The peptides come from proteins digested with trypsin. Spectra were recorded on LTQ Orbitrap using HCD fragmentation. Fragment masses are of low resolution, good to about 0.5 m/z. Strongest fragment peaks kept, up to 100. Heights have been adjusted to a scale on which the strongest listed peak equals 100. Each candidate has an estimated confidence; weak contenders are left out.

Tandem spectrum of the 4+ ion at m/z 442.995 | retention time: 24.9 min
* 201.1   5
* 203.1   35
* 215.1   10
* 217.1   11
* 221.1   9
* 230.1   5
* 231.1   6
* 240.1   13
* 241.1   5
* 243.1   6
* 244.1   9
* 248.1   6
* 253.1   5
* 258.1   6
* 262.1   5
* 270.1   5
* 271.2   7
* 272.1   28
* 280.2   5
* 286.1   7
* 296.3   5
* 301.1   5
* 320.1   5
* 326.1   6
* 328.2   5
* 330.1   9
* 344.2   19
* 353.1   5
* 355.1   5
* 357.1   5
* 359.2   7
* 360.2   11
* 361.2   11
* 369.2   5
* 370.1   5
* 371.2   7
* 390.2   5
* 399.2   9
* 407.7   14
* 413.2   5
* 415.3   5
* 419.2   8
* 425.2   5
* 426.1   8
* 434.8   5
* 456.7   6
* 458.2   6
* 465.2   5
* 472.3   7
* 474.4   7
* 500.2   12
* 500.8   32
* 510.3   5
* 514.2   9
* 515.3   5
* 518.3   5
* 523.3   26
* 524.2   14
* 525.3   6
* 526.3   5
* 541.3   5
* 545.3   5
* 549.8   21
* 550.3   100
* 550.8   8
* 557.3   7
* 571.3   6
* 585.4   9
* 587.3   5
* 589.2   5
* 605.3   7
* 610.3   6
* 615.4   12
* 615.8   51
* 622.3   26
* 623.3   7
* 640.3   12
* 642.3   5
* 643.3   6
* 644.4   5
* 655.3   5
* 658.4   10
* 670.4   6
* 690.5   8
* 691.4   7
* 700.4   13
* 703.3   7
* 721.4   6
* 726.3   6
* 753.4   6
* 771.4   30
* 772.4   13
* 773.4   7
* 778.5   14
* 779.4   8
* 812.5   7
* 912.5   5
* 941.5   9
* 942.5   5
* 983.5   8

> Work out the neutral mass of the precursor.
M = (m/z − 1.00728) × 4 = 1767.951 Da.

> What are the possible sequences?
IEKIGEGTYGVVYKGR
Match probability: 99%
Not ruled out: none

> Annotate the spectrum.
215.1 (a2 or y2-NH3), 243.1 (b2), 360.2 (y3), 361.2 (y6 2+ or y10-H2O 3+), 371.2 (b3), 523.3 (y4), 541.3 (b5), 550.3 (y10 2+), 622.3 (y5), 623.3 (y5 isotope), 643.3 (y12 2+), 670.4 (b6), 721.4 (y6), 778.5 (y7), 779.4 (y7 isotope), 941.5 (y8), 942.5 (y8 isotope)